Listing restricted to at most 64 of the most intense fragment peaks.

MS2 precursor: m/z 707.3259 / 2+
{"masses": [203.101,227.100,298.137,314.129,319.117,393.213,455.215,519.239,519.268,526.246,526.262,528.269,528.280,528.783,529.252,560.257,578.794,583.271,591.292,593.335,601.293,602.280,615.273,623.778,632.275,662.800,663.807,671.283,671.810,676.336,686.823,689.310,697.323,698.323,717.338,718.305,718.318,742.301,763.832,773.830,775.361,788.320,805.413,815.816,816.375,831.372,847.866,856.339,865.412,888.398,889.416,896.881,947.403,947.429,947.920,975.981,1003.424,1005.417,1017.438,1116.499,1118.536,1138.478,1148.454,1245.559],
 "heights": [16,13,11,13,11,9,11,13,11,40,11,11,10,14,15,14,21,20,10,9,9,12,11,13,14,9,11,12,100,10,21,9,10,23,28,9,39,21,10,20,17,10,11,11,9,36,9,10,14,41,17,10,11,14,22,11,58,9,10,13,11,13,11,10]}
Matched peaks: 227.100 -> PE internal, 298.137 -> b3, 393.213 -> b4-H2O, 519.239 -> y4, 526.246 -> b5, 583.271 -> b6, 602.280 -> y5-H2O, 662.800 -> y13-H2O++, 671.810 -> y13++, 697.323 -> b8, 698.323 -> parent-H2O++, 717.338 -> y6, 831.372 -> y8, 888.398 -> y9, 1003.424 -> y10, 1116.499 -> y11, 1245.559 -> y12
Suggested sequence: APELDGGGPTEQDK
Confidence in the match: firm
Modified residues: none; Molecular formula: C58H92N16O25; Calculated monoisotopic mass: 1412.6420 Da; Explained intensity: 42%; Bonds covered: 8 of 13; From protein: Ral GTPase-activating protein subunit alpha-2 (RALGAPA2, Q2PPJ7); Residues the ladder does not order: P9-T10, E11-K14

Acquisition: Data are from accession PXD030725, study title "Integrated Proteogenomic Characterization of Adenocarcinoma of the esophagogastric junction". The sample comes from Homo sapiens. Conditions of this sample: material: esophagogastric junction tissue. enzyme=trypsin. Instrument | autoflex.